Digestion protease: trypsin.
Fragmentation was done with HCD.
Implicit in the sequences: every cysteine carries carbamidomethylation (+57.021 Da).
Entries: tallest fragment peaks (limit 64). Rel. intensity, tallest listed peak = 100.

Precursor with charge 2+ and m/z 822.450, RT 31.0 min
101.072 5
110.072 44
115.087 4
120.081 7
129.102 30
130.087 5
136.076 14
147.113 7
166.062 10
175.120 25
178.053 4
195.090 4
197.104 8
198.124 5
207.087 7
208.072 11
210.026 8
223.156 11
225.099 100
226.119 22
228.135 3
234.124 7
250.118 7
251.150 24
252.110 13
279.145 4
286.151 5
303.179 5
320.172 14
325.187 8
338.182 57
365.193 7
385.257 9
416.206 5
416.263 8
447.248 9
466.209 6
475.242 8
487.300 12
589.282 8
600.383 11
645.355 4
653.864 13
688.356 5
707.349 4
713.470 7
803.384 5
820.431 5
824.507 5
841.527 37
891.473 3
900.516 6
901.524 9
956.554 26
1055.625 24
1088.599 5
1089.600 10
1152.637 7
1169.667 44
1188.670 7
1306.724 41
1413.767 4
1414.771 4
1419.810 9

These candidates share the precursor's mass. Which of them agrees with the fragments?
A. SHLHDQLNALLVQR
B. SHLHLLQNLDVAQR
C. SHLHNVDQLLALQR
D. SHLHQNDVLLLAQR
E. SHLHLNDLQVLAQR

(C)
Series b and y, matched ions: 10 for A, 9 for B, 19 for C, 12 for D and 10 for E.

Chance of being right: 99%
Assignments: imm(Q) (101.072), imm(H) (110.072), y1 (175.120), a2 (197.104), b2-18 (207.087), internal-HL-28 (223.156), b2 (225.099), internal-HL (251.150), internal-HN (252.110), y2-17 (286.151), y2 (303.179), b3-18 (320.172), b3 (338.182), internal-LHN (365.193), y3 (416.263), a4 (447.248), internal-HNVD (466.209), b4 (475.242), y4 (487.300), b5 (589.282), y5 (600.383), y11-17^2 (645.355), y11^2 (653.864), b6 (688.356), y6 (713.470), b7 (803.384), y7-17 (824.507), y7 (841.527), y8 (956.554), y9 (1055.625), y10-17 (1152.637), y10 (1169.667), y11 (1306.724), y12 (1419.810)